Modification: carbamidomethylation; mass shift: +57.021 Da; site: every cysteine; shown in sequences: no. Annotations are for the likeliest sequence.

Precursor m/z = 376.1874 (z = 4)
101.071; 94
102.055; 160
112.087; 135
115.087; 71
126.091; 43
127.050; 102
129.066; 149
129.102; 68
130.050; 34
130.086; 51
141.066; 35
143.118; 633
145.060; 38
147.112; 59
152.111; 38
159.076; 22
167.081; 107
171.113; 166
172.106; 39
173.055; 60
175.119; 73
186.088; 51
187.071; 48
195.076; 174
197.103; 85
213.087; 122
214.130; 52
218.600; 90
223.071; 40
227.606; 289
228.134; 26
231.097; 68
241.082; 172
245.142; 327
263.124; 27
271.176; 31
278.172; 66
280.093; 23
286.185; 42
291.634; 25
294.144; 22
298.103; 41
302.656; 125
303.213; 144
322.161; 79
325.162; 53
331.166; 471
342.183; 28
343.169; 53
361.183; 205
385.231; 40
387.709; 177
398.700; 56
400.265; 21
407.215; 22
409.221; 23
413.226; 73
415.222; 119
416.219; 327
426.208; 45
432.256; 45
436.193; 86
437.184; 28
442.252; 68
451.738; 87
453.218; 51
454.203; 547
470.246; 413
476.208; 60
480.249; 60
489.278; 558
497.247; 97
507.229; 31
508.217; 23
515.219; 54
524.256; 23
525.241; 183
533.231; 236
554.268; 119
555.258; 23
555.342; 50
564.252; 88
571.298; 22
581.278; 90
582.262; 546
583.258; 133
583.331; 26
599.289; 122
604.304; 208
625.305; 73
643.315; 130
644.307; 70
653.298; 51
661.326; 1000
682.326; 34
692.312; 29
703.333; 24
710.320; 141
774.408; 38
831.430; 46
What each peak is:
101.071	internal-AG-CO
102.055	a1
112.087	imm. R-NH3
129.066	internal-AG
129.102	y1-H2O
130.086	y1-NH3
143.118	internal-GL-CO
145.060	internal-GD-CO
147.112	y1
152.111	y2++
159.076	internal-EG-CO
171.113	internal-GL
173.055	internal-GD
186.088	internal-GAG
187.071	internal-EG
214.130	internal-GR
227.606	b4-H2O++
228.134	internal-GLG
231.097	a2
241.082	b2-H2O
245.142	y4++
263.124	b5-H2O++
286.185	y2-NH3
291.634	b6-H2O++
294.144	y5-NH3++
298.103	b3-H2O
302.656	y5++
303.213	y2
322.161	y6-H2O++
331.166	y6++
387.709	y7++
407.215	y8-H2O++
415.222	y13+++
416.219	y8++
432.256	y3
451.738	y9++
454.203	b4-H2O
480.249	y10++
489.278	y4
525.241	b5-H2O
582.262	b6-H2O
604.304	y5
643.315	y6-H2O
653.298	b7-H2O
661.326	y6
710.320	b8-H2O
774.408	y7
831.430	y8
Interpretation: EEGRAGAGLGDGERK (very high, 99%)
Modified residues: none
Calculated monoisotopic mass: 1500.7281 Da
Mass error: -5.0 ppm
Share of listed intensity explained: 68%
Cleavages seen: 11 of 14
Measured neutral mass: 1500.720 Da

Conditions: Sample: Homo sapiens. Recorded for this sample: method: Q Exactive, LC-MS/MS. The protein sample was treated with trypsin for digestion. Fragmentation | HCD.